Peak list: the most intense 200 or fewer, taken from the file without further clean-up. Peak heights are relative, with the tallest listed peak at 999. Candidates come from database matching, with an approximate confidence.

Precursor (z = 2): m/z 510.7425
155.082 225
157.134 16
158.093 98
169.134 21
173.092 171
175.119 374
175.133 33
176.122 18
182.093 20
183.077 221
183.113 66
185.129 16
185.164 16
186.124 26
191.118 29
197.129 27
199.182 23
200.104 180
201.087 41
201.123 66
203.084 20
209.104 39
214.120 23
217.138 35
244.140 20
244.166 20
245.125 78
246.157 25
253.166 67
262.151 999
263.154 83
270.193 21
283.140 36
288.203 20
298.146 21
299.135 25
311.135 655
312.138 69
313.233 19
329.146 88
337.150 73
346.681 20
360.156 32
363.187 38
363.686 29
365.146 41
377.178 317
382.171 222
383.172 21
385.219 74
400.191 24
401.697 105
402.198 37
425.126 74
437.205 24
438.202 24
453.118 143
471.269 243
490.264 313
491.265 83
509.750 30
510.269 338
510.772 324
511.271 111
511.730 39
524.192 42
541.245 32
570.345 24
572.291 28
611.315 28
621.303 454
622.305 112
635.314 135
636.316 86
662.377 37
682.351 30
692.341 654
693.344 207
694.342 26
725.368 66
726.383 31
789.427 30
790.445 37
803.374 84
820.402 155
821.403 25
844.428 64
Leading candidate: EAQAMIDSR
Chance of being right: 0.99
Close rivals: none found
Mods: none
Calculated mass: 1019.4706 Da
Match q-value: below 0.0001
From protein: Acyl-CoA dehydrogenase, putative (SPO1967, Q5LS03)
Taxon: Ruegeria pomeroyi
Neutral mass: 1019.470 Da
Annotated peaks: y1-NH3+ = 158.093 | a2+ = 173.092 | y1+ = 175.119 | y1+ isotope = 176.122 | b2-H2O+ = 183.077 | AQ internal = 200.104 | b2+ = 201.087 | AM internal = 203.084 | y2-H2O+ = 244.140 | y2-NH3+ = 245.125 | y2+ = 262.151 | y2+ isotope = 263.154 | b3-H2O+ = 311.135 | b3-H2O+ isotope = 312.138 | b3+ = 329.146 | y3-NH3+ = 360.156 | y3+ = 377.178 | b4-H2O+ = 382.171 | b4-H2O+ isotope = 383.172 | y7-H2O++ = 401.697 | y7-H2O++ isotope = 402.198 | y4+ = 490.264 | y4+ isotope = 491.265 | y5+ = 621.303 | y5+ isotope = 622.305 | y6+ = 692.341 | y6+ isotope = 693.344 | y6+ 2nd isotope = 694.342 | y7-NH3+ = 803.374 | y7+ = 820.402 | y7+ isotope = 821.403

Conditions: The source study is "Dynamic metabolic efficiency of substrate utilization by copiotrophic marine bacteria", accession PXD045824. Species listed for the study: Alteromonas macleodii and Ruegeria pomeroyi DSS-3. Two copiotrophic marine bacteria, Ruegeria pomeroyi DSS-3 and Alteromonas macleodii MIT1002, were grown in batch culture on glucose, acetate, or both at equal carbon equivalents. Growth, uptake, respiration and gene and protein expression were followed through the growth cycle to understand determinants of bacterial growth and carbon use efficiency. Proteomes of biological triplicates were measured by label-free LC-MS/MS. Protease: trypsin. The experiment used Orbitrap Fusion as its mass spectrometer.